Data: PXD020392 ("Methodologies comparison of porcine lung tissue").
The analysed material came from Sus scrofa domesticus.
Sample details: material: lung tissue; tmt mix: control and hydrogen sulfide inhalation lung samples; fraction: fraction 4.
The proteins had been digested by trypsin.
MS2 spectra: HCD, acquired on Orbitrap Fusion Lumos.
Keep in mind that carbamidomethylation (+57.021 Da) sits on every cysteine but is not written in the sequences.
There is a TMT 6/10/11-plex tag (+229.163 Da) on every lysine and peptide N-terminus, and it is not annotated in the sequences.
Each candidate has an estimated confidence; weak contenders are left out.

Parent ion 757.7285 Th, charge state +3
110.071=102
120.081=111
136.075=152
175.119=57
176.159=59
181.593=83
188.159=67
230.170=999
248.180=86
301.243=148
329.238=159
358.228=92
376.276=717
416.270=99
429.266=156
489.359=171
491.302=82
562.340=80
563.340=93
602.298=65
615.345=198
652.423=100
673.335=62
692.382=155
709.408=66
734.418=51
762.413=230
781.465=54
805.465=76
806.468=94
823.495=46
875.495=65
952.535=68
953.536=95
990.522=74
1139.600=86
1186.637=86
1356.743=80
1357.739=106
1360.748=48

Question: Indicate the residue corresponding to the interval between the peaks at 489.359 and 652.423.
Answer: Taking the difference yields 163.064, in agreement with tyrosine (Y), residue mass 163.063.

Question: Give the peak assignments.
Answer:
| m/z | ion |
|---|---|
| 376.276 | y1 +K |
| 489.359 | y2 +I |
| 652.423 | y3 +Y |
| 781.465 | y4 +E |
| 358.228 | b1 +Q |
| 429.266 | b2 +A |
| 615.345 | b3 +W |
| 762.413 | b4 +F |
| 875.495 | b5 +I |
| 990.522 | b6 +D |
| 734.418 | a4 |
| 120.081 | immonium F |
| 136.075 | immonium Y |
| 230.170 | whole tag |

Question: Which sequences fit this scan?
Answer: {"QAWFIDNEEQEYIK": 0.99}
Likely also present: VSFELFADK, 2+, precursor 757.44. Ions: b2 416.270, y2 491.302, y3 562.340, b3 563.340, b4 692.382, y4 709.408, b5 805.465, b6 952.535